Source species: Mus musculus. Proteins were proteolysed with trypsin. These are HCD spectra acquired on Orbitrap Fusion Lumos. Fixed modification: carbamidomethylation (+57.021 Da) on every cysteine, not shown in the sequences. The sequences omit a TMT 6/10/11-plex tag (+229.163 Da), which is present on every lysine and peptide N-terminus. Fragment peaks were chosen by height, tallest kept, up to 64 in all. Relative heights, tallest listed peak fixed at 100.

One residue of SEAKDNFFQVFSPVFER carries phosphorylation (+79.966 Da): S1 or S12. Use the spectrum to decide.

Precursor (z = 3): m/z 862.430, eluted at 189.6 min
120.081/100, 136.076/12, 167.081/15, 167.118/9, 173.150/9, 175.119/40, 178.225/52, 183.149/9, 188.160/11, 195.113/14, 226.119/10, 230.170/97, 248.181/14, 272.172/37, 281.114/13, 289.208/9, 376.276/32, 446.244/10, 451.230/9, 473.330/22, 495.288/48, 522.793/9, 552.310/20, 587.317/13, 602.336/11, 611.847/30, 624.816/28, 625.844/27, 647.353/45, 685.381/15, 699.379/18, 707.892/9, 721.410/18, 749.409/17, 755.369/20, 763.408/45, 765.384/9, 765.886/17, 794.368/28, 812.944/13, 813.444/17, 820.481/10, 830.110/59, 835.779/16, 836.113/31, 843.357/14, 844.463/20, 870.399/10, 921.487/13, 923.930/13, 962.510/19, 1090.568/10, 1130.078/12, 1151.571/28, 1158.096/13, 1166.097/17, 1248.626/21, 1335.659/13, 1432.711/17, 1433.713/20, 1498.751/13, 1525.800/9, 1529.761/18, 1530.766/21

The site that agrees with b5^2+ at 495.288, b7^2+ at 625.844 and b9^2+ at 763.408 is S12 and not S1. So it is S12: SEAKDNFFQVFS(ph)PVFER.

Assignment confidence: 0.99
Peak annotations: immonium F = 120.081, tag ion = 230.170, b5^2+ = 495.288, b9^2+ = 763.408, y5 = 647.353, y1 = 175.119, b7^2+ = 625.844, b6^2+ = 552.310, y8-H3PO4 = 962.510, b8^2+ = 699.379, b10^2+ M+1 = 813.444, y12-H3PO4 = 1498.751, b10^2+ = 812.944, y9-H3PO4 = 1090.568, b2 = 446.244, y3^2+ = 226.119, y3 = 451.230, b9 = 1525.800, a1 = 289.208